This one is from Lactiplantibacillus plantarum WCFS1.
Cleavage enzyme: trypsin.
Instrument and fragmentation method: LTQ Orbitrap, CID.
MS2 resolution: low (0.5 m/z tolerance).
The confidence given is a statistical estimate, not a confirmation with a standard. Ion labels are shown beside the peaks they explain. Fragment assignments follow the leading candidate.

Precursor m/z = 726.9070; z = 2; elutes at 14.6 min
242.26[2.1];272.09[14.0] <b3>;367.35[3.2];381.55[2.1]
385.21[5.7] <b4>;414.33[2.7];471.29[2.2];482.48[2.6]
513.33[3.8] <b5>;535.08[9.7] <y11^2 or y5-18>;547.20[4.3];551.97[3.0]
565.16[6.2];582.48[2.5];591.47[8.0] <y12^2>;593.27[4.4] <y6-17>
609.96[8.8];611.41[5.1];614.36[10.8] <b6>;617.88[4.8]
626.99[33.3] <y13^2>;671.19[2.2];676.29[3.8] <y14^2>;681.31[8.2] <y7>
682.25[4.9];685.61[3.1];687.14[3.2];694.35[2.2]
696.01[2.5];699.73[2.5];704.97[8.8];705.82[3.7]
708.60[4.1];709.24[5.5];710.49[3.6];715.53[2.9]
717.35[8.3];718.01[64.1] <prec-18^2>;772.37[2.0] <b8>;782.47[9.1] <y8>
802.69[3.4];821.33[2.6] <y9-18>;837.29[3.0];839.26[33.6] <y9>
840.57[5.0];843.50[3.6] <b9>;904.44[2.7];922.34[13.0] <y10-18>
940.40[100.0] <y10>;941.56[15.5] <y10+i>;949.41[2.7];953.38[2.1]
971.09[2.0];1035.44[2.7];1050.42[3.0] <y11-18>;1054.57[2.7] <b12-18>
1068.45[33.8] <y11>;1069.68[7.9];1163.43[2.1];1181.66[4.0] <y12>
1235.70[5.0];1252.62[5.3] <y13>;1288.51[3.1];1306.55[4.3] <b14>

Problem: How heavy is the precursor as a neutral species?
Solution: (m/z − 1.00728) × 2 = 1451.799 Da.

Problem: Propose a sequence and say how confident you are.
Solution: TVALKTGTAGATYAK (almost certain, 99%)

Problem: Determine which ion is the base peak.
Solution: The ion y10 gives the peak at m/z 940.40; it corresponds to the last 10 residues (TGTAGATYAK), charge 1+.

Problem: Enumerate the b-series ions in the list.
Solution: b3, b4, b5, b6, b8, b9 and b14.

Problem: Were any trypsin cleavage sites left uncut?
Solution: It contains 1, located after K5.

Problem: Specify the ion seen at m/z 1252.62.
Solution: The peak at m/z 1252.62 comes from y13, that is, the last 13 residues (ALKTGTAGATYAK), charge 1+.